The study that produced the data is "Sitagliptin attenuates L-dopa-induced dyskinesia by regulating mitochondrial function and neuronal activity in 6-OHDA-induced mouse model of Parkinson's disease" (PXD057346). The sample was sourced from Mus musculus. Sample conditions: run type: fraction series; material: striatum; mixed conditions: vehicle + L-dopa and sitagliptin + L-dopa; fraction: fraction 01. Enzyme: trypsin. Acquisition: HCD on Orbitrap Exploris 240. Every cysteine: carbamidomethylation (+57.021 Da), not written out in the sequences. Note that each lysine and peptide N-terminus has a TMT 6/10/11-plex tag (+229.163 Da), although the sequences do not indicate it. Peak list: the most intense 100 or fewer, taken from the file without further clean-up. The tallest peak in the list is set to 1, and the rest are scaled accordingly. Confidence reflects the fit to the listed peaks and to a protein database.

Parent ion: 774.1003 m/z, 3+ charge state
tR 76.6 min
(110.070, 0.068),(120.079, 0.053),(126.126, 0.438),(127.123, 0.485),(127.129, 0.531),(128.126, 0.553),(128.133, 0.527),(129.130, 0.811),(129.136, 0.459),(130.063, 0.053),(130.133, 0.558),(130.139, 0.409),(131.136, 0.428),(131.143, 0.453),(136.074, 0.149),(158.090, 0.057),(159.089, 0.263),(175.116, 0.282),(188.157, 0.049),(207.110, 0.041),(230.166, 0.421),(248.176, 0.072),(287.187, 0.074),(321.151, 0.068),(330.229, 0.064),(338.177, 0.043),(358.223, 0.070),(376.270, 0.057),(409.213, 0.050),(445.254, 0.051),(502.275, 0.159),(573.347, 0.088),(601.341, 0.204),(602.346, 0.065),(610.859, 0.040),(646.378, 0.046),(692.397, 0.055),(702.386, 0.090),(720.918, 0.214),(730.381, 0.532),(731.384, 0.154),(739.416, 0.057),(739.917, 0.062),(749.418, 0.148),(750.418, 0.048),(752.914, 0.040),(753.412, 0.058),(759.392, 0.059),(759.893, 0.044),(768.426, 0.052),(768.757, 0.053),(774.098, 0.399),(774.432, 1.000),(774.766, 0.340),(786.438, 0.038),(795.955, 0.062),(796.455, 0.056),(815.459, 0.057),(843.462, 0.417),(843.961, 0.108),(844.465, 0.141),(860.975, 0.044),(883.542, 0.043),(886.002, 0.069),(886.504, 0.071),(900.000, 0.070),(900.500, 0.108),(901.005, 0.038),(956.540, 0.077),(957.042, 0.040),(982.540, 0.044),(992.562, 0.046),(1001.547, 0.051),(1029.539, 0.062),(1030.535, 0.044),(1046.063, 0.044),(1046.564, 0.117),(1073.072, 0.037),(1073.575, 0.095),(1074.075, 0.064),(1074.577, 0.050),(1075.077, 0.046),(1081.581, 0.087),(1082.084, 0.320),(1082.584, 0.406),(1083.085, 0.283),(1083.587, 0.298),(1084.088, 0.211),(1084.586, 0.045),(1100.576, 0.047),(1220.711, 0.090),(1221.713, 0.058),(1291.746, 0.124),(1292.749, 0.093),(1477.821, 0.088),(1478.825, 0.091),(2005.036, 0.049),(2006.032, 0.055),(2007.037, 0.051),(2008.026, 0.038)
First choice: GASGVELWANKGGLIAYR
Assignment confidence: very high
Calculated monoisotopic mass: 2319.3105 Da; Bonds covered: 15 of 17; Organism: Mus musculus
Marked peaks:
126.13	reporter ion
127.12	reporter ion
127.13	reporter ion
128.13	reporter ion
128.13	reporter ion
129.13	reporter ion
129.14	reporter ion
130.13	reporter ion
130.14	reporter ion
131.14	reporter ion
131.14	reporter ion
136.07	imm. Y
158.09	y1-NH3
159.09	imm. W
175.12	y1
230.17	intact tag
287.19	b1
321.15	y2-NH3
330.23	a2
338.18	y2
358.22	b2
409.21	y3
445.25	b3
502.28	b4
573.35	a5
601.34	b5
602.35	b5+i
610.86	y9^2
646.38	y10^2
692.40	y6
702.39	a6
730.38	b6
731.38	b6+i
739.42	y11^2
739.92	y11^2+i
749.42	y7
750.42	y7+i
768.43	precursor-NH3^3
768.76	precursor-NH3^3+i
774.10	precursor^3
774.43	precursor^3+i
774.77	precursor^3+2i
786.44	b11^2
795.96	y12^2
796.46	y12^2+i
843.46	b7
844.47	b7+i
900.00	b14^2
900.50	b14^2+i
901.01	b14^2+2i
956.54	b15^2
957.04	b15^2+i
1001.55	a8
1029.54	b8
1030.54	b8+i
1100.58	b9
1220.71	y9
1221.71	y9+i
1291.75	y10
1292.75	y10+i
1477.82	y11
1478.83	y11+i